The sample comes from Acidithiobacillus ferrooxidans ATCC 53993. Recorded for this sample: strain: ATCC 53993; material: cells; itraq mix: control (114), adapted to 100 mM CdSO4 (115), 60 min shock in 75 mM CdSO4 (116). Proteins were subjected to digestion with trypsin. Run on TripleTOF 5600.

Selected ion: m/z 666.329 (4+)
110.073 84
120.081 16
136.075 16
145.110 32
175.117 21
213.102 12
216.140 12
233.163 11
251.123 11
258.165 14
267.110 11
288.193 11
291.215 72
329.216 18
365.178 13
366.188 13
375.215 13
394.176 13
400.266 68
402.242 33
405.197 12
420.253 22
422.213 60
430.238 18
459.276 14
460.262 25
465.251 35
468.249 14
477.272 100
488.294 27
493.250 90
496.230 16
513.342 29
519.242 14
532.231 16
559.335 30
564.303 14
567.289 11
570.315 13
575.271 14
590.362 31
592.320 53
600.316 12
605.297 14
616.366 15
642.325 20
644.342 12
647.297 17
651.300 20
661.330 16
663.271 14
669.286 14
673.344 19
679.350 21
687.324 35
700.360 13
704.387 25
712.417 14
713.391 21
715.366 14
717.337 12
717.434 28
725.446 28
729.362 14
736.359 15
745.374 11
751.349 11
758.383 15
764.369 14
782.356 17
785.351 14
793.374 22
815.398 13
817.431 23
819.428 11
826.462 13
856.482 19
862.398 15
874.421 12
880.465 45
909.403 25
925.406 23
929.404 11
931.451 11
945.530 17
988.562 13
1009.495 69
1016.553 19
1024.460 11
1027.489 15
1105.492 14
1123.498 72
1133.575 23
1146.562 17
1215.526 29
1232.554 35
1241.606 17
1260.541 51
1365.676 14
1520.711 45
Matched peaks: 175.117 (y_1+ +R); 402.242 (y_3+ +NL); 616.366 (y_5+ +LT); 717.434 (y_6+ +T); 880.465 (y_7+ +Y); 1146.562 (y_9+ +HE); 717.337 (y_18+++); 400.266 (b_3+ +[+144.1021]-LAA); 513.342 (b_4+ +L); 600.316 (y_10-H2O++); 1123.498 (y_19-NH3++); 945.530 (b_8-H2O+); 1016.553 (b_9-H2O+); 110.073 (immonium H); 136.075 (immonium Y)
Putative IDs:
#1 [+144.1021]-LAALPDHTAVYC[+45.9877]AHEYTLTNLR - 90%
Chemical formula: C115[13C]3H184N31[15N]O34S2
Matched intensity: 21%
Bonds covered: 8 of 21
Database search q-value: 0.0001
Protein match: Hydroxyacylglutathione hydrolase (gloB, A0A2W1KJT0)
Protein positions: 148-169
Neutral mass: 2661.287 Da
Order not shown by the fragments: L1-A3, P5-A13, H14-E15, L18-T19, N20-L21